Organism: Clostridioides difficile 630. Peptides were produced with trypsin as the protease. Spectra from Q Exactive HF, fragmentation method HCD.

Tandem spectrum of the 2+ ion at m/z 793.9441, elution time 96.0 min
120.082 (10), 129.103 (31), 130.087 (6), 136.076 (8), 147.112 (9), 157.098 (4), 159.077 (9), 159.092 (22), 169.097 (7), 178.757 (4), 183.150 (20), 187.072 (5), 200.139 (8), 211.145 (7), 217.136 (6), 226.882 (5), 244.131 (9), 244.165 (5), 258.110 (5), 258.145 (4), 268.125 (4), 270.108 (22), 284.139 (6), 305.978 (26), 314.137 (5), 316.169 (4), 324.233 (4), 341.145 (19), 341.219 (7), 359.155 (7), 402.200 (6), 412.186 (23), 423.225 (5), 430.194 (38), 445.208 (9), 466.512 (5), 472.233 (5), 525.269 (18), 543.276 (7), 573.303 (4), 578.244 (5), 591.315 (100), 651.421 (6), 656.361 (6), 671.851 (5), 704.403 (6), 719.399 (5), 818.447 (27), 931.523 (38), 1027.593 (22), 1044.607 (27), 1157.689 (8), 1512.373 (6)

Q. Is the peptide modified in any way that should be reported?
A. Modifications to report: none.

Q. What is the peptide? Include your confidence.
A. DATAAILLNIPAFEK, 99%

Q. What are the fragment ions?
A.
y5 591.315
y8 931.523
b5 430.194
y1-18 129.103
y7 818.447
y9 1044.607
b5-18 412.186
b3-18 270.108
y9-17 1027.593
internal-IP-28 183.150
b4-18 341.145
b6-18 525.269
immonium F 120.082
internal-ATA 244.131
internal-PAFE 445.208
y1 147.112
a2 159.077
y10 1157.689
b4 359.155
b6 543.276
internal-LLN 341.219
internal-PA 169.097
internal-IP 211.145
b7 656.361
y1-17 130.087
a5 402.200
y6 704.403
y3 423.225
b2 187.072
y5-18 573.303
y2-18 258.145

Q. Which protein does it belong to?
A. Ferredoxin/flavodoxin oxidoreductase,gamma subunit (CD630_01180, Q18CK6), residues 68 to 82.